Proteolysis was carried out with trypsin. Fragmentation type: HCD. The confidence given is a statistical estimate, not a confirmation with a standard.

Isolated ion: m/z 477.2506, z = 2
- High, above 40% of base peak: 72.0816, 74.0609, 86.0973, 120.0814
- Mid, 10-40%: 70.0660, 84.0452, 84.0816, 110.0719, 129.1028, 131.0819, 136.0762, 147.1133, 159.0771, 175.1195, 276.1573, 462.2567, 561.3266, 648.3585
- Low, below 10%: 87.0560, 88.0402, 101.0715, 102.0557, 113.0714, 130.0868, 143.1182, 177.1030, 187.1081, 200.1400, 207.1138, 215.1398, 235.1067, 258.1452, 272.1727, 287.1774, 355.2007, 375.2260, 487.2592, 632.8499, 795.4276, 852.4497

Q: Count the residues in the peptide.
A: 9 residues in total.

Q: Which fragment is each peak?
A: y1 +K at 147.1133; y2 +E at 276.1573; y3 +V at 375.2260; y4 +S at 462.2567; y5 +V at 561.3266; y6 +S at 648.3585; y7 +F at 795.4276; y8 +G at 852.4497; b2 +TG at 159.0771; y1-H2O at 129.1028; y1-NH3 at 130.0868; y2-H2O at 258.1452; a1 at 74.0609; a2 at 131.0819; internal SV at 187.1081; internal FS-CO at 207.1138; internal FS at 235.1067; immonium V at 72.0816; immonium E-H2O at 84.0452; immonium K-NH3 at 84.0816; immonium E at 102.0557; immonium F at 120.0814

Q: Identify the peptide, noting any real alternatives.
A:
1. TGFSVSVEK (confidence 99%)

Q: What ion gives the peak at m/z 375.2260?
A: The ion at m/z 375.2260 is y3, corresponding to the last 3 residues (VEK), charge 1+.

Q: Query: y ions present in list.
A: y1, y2, y3, y4, y5, y6, y7 and y8.

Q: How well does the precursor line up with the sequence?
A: The calculated m/z comes out at 477.2506, for an error of +0.1 ppm.

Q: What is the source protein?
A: Pericentriolar material 1 protein (PCM1, Q15154), residues 1226 to 1234.